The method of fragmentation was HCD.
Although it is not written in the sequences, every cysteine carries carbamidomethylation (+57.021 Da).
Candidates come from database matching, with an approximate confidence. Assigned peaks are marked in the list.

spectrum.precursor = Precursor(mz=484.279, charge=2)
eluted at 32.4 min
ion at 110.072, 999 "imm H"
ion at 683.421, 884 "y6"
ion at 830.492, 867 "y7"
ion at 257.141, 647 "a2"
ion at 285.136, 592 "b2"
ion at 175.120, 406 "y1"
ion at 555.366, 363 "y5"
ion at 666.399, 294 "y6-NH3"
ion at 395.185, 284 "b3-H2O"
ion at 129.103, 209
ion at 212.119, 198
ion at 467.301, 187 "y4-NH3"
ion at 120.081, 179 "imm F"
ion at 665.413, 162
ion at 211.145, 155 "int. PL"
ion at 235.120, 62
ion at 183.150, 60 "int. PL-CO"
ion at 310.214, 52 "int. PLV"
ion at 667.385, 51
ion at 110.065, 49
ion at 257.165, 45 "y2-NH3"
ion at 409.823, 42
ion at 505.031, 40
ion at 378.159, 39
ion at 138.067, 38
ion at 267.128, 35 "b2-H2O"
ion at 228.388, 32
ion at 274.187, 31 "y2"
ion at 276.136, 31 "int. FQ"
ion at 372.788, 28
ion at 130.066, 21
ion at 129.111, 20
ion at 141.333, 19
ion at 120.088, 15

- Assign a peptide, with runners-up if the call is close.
  HFQAPLVR, probability 99%

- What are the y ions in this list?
  y1, y2, y5, y6 and y7.